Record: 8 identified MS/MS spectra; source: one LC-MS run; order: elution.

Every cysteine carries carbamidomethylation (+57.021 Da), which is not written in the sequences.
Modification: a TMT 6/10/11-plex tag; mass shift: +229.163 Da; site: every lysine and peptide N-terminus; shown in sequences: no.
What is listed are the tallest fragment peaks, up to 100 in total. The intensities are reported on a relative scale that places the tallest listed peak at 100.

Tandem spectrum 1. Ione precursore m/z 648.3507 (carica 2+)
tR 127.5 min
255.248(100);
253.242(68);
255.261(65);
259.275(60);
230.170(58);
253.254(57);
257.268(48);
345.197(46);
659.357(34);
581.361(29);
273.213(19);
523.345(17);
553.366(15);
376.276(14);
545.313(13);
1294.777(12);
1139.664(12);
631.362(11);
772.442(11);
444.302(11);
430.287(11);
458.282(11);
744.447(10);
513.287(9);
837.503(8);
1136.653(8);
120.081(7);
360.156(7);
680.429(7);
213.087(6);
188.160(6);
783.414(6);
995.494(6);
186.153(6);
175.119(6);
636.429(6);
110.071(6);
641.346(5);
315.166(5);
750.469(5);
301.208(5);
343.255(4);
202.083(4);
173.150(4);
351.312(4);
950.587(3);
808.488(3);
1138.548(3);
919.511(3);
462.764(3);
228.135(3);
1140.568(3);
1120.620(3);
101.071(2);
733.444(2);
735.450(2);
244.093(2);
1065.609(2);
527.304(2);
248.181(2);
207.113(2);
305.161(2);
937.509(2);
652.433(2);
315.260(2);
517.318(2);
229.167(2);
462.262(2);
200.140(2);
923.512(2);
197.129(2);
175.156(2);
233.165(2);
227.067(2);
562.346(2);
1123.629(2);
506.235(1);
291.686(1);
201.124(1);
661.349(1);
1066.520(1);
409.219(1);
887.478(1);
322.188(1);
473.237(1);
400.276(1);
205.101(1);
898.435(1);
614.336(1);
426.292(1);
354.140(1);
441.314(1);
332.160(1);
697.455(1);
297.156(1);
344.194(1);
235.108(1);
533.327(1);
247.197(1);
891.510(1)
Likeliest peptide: APDFINSFR (confidence 90%)
Elemental formula: C57[13C]4H91N14[15N]O16
Residues whose order the peaks leave open: F4-N6
Annotated peaks: 175.119 y1+, 322.188 y2+, 409.219 y3+, 783.414 y6+, 898.435 y7+, 995.494 y8+, 301.208 b1+, 513.287 b3+, 887.478 b6+, 305.161 y2-NH3+, 506.235 y4-NH3+, 273.213 a1+, 120.081 imm. F, 230.170 cleaved tag

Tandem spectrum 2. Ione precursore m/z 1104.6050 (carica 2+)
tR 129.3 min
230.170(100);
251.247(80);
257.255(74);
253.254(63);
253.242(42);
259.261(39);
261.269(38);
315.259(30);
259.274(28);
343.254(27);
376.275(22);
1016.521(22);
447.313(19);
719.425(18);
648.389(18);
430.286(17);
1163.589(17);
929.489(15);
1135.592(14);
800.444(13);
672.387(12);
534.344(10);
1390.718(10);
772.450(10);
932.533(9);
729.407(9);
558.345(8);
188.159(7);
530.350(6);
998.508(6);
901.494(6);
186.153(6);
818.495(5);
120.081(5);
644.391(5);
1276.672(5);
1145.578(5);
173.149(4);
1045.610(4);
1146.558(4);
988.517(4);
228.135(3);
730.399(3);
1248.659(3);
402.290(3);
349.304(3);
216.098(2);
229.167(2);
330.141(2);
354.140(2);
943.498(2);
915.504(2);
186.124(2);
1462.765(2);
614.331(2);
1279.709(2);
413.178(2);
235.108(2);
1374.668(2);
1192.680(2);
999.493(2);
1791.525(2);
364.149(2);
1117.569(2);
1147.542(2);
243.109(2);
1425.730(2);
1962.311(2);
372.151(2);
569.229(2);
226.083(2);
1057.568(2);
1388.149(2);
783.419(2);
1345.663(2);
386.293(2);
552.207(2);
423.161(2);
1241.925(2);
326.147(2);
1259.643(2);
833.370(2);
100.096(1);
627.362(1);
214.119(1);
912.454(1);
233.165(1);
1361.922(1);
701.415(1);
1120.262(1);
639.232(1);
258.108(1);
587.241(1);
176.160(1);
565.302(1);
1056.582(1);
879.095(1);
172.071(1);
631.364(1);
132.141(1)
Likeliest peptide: ISQNGAESFINVANSAK (confidence 99%)
Elemental formula: C90[13C]8H160N24[15N]2O31
Residues whose order the peaks leave open: none
Annotated peaks: 376.275 y1+, 447.313 y2+, 534.344 y3+, 648.389 y4+, 719.425 y5+, 818.495 y6+, 932.533 y7+, 1045.610 y8+, 1192.680 y9+, 1279.709 y10+, 343.254 b1+, 430.286 b2+, 558.345 b3+, 672.387 b4+, 729.407 b5+, 800.444 b6+, 929.489 b7+, 1016.521 b8+, 1163.589 b9+, 1276.672 b10+, 1390.718 b11+, 631.364 y4-NH3+, 701.415 y5-H2O+, 915.504 y7-NH3+, 1462.765 y12-NH3+, 783.419 b6-NH3+, 912.454 b7-NH3+, 998.508 b8-H2O+, 999.493 b8-NH3+, 1145.578 b9-H2O+, 1146.558 b9-NH3+, 1259.643 b10-NH3+, 315.259 a1+, 402.290 a2+, 530.350 a3+, 644.391 a4+, 772.450 a6+, 901.494 a7+, 1135.592 a9+, 243.109 NGA internal, 258.108 GAE internal, 330.141 SQN internal, 364.149 ESF internal, 372.151 NGAE internal, 120.081 imm. F, 230.170 cleaved tag

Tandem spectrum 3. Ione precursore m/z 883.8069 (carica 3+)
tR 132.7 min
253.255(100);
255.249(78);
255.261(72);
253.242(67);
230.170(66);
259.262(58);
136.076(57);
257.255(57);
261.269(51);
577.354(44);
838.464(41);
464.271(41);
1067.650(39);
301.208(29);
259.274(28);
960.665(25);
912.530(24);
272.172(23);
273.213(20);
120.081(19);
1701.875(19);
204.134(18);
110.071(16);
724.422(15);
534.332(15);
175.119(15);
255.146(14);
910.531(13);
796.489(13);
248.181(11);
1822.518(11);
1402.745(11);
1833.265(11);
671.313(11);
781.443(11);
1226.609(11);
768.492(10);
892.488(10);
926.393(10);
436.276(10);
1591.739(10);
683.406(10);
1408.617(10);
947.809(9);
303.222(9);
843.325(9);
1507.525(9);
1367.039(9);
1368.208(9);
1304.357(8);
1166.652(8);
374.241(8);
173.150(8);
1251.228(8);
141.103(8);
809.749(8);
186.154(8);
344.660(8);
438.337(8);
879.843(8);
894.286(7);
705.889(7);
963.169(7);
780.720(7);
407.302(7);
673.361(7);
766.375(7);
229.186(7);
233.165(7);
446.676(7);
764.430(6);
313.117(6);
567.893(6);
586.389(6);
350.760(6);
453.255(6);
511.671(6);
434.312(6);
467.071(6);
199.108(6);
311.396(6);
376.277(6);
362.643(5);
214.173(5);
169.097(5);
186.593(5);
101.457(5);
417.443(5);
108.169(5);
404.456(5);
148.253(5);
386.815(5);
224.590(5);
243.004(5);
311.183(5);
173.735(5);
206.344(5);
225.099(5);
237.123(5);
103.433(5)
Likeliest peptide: AYLFGGLANDSEDPKNNIPR (confidence 90%)
Elemental formula: C112[13C]8H187N29[15N]2O36
Residues whose order the peaks leave open: L7-D13, P14-I18
Annotated peaks: 175.119 y1+, 272.172 y2+, 1067.650 y7+, 534.332 y7++, 301.208 b1+, 464.271 b2+, 577.354 b3+, 724.422 b4+, 781.443 b5+, 838.464 b6+, 255.146 y2-NH3+, 273.213 a1+, 436.276 a2+, 683.406 PKNN internal, 796.489 PKNNI internal, 120.081 imm. F, 136.076 imm. Y, 230.170 cleaved tag

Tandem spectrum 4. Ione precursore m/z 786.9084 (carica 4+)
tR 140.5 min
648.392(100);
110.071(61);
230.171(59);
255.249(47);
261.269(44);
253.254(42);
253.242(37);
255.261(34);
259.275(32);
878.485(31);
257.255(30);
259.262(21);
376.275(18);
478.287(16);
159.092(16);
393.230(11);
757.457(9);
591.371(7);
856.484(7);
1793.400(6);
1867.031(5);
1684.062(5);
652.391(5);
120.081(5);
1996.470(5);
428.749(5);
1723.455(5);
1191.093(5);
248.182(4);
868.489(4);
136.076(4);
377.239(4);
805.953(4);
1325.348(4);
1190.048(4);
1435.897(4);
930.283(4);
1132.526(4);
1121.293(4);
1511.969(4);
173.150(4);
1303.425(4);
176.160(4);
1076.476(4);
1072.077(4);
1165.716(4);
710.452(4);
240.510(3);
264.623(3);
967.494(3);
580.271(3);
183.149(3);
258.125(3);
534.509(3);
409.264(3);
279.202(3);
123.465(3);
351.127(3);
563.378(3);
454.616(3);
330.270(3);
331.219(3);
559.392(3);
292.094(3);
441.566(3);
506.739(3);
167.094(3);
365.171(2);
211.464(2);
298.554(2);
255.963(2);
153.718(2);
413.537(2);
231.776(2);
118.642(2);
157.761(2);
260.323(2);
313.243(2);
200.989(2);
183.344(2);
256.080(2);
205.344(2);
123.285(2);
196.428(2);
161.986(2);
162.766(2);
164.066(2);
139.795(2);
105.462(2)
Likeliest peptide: FTIGHAWTTDFGCADKPEEFK (confidence 90%)
Elemental formula: C136[13C]12H217N30[15N]3O40S
Residues whose order the peaks leave open: W7-K16, P17-E18, E19-F20
Annotated peaks: 376.275 y1+, 652.391 y3+, 878.485 y5+, 377.239 b1+, 478.287 b2+, 591.371 b3+, 648.392 b4+, 393.230 b5++, 856.484 b6+, 428.749 b6++, 563.378 a3+, 110.071 imm. H, 120.081 imm. F, 159.092 imm. W, 230.171 cleaved tag

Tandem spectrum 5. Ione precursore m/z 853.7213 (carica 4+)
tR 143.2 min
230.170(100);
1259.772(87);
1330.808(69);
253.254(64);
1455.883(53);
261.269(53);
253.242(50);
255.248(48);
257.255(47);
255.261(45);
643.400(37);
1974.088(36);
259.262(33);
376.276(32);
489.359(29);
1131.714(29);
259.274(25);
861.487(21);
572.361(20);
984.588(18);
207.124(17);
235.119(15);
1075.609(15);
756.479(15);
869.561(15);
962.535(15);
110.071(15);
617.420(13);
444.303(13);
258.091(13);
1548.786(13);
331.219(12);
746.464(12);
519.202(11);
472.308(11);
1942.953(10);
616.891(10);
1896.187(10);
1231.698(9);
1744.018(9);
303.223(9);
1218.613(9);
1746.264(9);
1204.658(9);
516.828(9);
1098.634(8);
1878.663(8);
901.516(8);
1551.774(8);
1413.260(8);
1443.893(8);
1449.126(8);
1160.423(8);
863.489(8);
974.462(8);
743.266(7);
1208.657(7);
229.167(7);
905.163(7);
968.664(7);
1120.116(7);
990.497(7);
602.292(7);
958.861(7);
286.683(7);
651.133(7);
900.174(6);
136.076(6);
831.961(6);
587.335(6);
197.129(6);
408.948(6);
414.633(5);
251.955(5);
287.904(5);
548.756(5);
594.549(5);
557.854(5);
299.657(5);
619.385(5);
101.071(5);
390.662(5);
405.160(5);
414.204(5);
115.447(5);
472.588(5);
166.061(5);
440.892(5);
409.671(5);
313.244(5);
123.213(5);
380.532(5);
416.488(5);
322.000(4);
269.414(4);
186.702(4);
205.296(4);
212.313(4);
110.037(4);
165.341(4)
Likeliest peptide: TLQAIIDNKPCFNPHELTDEQIK (confidence 99%)
Elemental formula: C143[13C]12H250N35[15N]3O45S
Residues whose order the peaks leave open: P10-N13, P14-H15
Annotated peaks: 376.276 y1+, 489.359 y2+, 617.420 y3+, 746.464 y4+, 861.487 y5+, 962.535 y6+, 1075.609 y7+, 1204.658 y8+, 331.219 b1+, 444.303 b2+, 572.361 b3+, 643.400 b4+, 756.479 b5+, 869.561 b6+, 984.588 b7+, 1098.634 b8+, 1455.883 b9+, 1974.088 b13+, 303.223 a1+, 405.160 PCF internal, 519.202 PCFN internal, 587.335 DNK internal, 101.071 imm. Q, 110.071 imm. H, 230.170 cleaved tag

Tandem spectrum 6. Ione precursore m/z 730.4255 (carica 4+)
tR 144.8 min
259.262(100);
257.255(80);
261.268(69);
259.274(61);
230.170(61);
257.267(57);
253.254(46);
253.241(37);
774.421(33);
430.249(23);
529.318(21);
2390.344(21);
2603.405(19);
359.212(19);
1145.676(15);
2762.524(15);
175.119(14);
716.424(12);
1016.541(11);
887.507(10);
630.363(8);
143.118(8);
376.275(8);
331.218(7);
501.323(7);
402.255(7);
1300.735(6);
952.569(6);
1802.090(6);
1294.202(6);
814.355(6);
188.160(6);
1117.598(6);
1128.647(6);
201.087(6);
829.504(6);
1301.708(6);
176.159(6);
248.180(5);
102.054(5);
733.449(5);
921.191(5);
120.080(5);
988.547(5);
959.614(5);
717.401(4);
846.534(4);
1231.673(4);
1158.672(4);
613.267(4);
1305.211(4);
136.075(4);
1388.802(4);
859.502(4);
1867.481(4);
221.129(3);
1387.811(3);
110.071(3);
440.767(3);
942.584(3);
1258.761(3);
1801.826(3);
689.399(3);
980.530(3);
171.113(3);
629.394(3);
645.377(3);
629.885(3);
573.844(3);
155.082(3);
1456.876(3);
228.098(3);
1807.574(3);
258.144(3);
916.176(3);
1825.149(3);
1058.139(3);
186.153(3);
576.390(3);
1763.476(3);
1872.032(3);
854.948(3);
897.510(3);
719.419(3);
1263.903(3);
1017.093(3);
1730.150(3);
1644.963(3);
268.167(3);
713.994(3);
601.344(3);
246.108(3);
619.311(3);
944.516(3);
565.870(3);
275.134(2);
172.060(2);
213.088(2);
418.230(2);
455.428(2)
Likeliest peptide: EAVTSGLETGKEIGELLSNKR (confidence 99%)
Elemental formula: C118[13C]12H223N30[15N]3O41
Residues whose order the peaks leave open: G10-K11, G14-E15, S18-K20
Annotated peaks: 175.119 y1+, 733.449 y4+, 846.534 y5+, 959.614 y6+, 1145.676 y8+, 1258.761 y9+, 629.885 y9++, 1387.811 y10+, 1802.090 y12+, 2390.344 y18+, 359.212 b1+, 430.249 b2+, 529.318 b3+, 630.363 b4+, 717.401 b5+, 774.421 b6+, 887.507 b7+, 1016.541 b8+, 1117.598 b9+, 980.530 b15++, 629.394 y3-NH3+, 716.424 y4-NH3+, 829.504 y5-NH3+, 942.584 y6-NH3+, 1128.647 y8-NH3+, 331.218 a1+, 402.255 a2+, 501.323 a3+, 689.399 a5+, 859.502 a7+, 988.547 a8+, 228.098 TSG-H2O internal, 246.108 TSG internal, 258.144 SGL internal, 645.377 ETGK internal, 102.054 imm. E, 230.170 cleaved tag, 1388.802 y10+ M+1

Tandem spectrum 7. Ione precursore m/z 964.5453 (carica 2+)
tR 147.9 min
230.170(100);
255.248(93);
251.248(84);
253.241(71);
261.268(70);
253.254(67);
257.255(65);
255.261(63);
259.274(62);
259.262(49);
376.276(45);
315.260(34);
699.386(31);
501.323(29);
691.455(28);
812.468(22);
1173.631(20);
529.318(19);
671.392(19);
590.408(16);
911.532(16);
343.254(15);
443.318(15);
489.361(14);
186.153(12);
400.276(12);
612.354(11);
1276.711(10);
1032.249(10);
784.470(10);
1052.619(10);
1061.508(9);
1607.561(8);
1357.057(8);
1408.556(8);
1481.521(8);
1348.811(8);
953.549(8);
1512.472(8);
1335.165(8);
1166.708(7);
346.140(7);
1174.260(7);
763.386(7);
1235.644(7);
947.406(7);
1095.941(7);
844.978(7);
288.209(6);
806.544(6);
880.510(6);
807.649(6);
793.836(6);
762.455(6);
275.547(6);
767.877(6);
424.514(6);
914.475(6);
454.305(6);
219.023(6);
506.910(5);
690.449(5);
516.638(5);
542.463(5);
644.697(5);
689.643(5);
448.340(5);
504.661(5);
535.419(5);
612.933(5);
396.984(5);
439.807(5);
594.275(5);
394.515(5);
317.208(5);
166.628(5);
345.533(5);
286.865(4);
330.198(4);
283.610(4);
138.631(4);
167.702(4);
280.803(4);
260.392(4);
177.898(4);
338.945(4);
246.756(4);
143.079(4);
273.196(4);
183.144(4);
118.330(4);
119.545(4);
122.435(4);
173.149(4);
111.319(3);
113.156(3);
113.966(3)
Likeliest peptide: LGEM(ox)SIVFDTTLK (confidence 99%)
Elemental formula: C81[13C]8H148N16[15N]2O26S
Residues whose order the peaks leave open: M4-S5, F8-D9
Annotated peaks: 376.276 y1+, 489.361 y2+, 590.408 y3+, 691.455 y4+, 953.549 y6+, 1052.619 y7+, 343.254 b1+, 400.276 b2+, 529.318 b3+, 763.386 b5+, 612.354 b4-CH4SO+, 699.386 b5-CH4SO+, 812.468 b6-CH4SO+, 1173.631 b9-CH4SO+, 315.260 a1+, 501.323 a3+, 230.170 cleaved tag

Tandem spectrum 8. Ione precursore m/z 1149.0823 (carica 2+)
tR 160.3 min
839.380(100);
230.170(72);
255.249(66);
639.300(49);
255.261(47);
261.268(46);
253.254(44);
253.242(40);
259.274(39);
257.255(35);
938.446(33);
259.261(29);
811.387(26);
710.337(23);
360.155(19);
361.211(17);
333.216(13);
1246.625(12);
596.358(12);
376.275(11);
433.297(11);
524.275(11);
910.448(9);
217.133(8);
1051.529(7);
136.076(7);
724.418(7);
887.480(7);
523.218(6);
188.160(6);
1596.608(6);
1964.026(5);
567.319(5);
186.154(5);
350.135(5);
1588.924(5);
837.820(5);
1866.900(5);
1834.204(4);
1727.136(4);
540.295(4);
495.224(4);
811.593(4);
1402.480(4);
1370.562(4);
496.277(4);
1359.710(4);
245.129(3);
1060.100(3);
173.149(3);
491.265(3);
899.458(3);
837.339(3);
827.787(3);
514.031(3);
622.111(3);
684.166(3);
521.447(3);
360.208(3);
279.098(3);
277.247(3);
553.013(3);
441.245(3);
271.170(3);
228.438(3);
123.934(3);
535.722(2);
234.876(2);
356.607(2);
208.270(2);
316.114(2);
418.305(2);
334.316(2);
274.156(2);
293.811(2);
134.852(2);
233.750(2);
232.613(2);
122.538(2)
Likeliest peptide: MYDAEVIPFDYQYGK (confidence 99%)
Elemental formula: C102[13C]8H159N19[15N]2O30S
Residues whose order the peaks leave open: P8-D10
Annotated peaks: 376.275 y1+, 433.297 y2+, 596.358 y3+, 724.418 y4+, 887.480 y5+, 1246.625 y8+, 1359.710 y9+, 361.211 b1+, 524.275 b2+, 639.300 b3+, 710.337 b4+, 839.380 b5+, 938.446 b6+, 1051.529 b7+, 333.216 a1+, 496.277 a2+, 811.387 a5+, 910.448 a6+, 316.114 DAE internal, 350.135 YDA internal, 360.155 PFD internal, 523.218 PFDY internal, 136.076 imm. Y, 230.170 cleaved tag

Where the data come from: Species of origin: Mytilus galloprovincialis. Sample details: material: oocytes; multiplexed conditions: seawater control, DMSO 1.5 M, ethylene glycol 1.5 M, each cryoprotectant with flash freezing or monitored slow freezing; fraction: 6. Proteolysis was carried out with trypsin. MS used: LTQ Orbitrap Elite.